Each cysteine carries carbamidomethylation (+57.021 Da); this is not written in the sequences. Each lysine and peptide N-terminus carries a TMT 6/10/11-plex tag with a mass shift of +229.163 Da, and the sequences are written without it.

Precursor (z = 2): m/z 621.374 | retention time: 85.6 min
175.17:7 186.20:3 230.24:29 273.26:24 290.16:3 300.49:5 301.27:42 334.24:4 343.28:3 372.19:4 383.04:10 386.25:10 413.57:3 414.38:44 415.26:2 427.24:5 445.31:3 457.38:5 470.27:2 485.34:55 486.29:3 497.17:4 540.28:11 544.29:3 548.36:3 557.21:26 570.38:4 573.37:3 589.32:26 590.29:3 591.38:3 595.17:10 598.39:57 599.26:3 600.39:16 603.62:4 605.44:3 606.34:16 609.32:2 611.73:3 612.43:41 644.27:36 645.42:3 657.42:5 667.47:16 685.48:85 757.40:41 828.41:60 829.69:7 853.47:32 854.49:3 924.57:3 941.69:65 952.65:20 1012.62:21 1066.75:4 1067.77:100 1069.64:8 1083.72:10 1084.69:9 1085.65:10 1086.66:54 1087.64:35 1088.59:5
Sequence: ALALSPAVDR 0.99
Molecular formula: C52[13C]4H97N14[15N]O16; Monoisotopic mass: 1240.7342 Da; Backbone bonds with an ion: 8 of 9; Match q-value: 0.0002; Organism: Paratrimastix pyriformis; Measured neutral mass: 1240.733 Da; Order taken from the database: P6-A7
Fragment annotation: b(9) at 1067.77, b(5) at 685.48, y(9) at 941.69, y(8) at 828.41, b(4) at 598.39, b(3) at 485.34, b(2) at 414.38, b(1) at 301.27, p-H2O^2 at 612.43, y(7) at 757.40, y(6) at 644.27, b(7) at 853.47, y(5) at 557.21, a(1) at 273.26, b(8) at 952.65, b(5)-H2O at 667.47, y(5)-NH3 at 540.28, a(2) at 386.25, y(1) at 175.17, a(3) at 457.38, a(5) at 657.42, y(3)-NH3 at 372.19, a(4) at 570.38, y(2) at 290.16, b(3) 13C at 486.29, b(4) 13C at 599.26, y(6) 13C at 645.42, b(7) 13C at 854.49, b(2) 13C at 415.26

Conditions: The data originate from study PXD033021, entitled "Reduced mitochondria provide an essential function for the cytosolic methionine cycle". Origin (species): Paratrimastix pyriformis. Recorded for this sample: material: cells; tmt channels: differential centrifugation subcellular fractions (LOPIT). Peptides were generated by digestion with trypsin. Run on Orbitrap Fusion, fragmented with CID. Fragments were measured at unit resolution, so match them within 0.5 m/z.